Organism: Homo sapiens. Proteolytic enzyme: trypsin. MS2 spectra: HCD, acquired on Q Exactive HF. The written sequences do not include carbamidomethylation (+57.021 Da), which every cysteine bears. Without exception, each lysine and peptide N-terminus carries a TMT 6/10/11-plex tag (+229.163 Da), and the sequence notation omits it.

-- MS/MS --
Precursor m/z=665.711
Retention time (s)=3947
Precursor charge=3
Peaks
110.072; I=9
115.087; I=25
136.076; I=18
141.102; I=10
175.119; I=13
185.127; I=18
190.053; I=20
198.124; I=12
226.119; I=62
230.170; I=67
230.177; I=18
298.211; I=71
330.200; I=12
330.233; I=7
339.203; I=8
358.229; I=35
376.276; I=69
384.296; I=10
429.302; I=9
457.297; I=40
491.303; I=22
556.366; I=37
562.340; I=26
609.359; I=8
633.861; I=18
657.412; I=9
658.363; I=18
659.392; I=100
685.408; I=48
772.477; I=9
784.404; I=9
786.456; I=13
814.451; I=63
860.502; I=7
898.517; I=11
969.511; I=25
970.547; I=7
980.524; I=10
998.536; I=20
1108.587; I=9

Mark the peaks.
376.276 is y1 +K, 491.303 is y2 +D, 562.340 is y3 +A, 659.392 is y4 +P, 330.200 is y4^2+, 772.477 is y5 +L, 358.229 is b1 +Q, 457.297 is b2 +V, 556.366 is b3 +V, 685.408 is b4 +E, 814.451 is b5 +E, 998.536 is b7 +PS, 980.524 is b7-18, 330.233 is a1, 429.302 is a2, 657.412 is a4, 786.456 is a5, 198.124 is int(PQ-28), 226.119 is int(PQ), 339.203 is int(PQL), 230.170 is tag ion

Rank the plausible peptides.
QVVEEPSPQLPADK [firm, 99%]